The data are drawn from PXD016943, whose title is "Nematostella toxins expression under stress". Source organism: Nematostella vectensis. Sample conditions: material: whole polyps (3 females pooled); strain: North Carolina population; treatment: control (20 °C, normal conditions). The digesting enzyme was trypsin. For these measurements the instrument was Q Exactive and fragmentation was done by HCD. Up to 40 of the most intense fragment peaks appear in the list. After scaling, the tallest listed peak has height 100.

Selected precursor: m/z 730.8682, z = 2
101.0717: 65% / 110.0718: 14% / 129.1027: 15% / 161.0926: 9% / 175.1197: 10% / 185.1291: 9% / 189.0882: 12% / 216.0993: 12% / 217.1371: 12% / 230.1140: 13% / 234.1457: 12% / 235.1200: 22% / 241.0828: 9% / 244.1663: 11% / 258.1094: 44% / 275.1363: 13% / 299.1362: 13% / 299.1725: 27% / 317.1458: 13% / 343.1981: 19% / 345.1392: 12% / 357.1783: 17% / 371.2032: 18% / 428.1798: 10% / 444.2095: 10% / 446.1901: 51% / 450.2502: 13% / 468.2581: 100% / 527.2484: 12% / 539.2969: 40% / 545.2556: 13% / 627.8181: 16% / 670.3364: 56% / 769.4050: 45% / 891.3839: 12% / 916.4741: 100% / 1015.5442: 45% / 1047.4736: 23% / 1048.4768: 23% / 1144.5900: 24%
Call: TSQEVFVMAPHSK
Probability correct: 99%
Mass error: +6.1 ppm
Explained intensity: 83%
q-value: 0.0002
Neutral mass: 1459.722 Da
Marked peaks: imm Q (101.0717); imm H (110.0718); y(1)-H2O (129.1027); a(2) (161.0926); b(2) (189.0882); int(SQ) (216.0993); int(QE-CO) (230.1140); y(2) (234.1457); int(PH) (235.1200); int(QE) (258.1094); b(3)-H2O (299.1362); b(3) (317.1458); int(SQE) (345.1392); int(QEV) (357.1783); y(3) (371.2032); b(4)-H2O (428.1798); int(SQEV) (444.2095); b(4) (446.1901); y(4)-H2O (450.2502); y(4) (468.2581); b(5)-H2O (527.2484); y(5) (539.2969); b(5) (545.2556); y(11)-H2O 2+ (627.8181); y(6) (670.3364); y(7) (769.4050); y(8) (916.4741); y(9) (1015.5442); y(10) (1144.5900)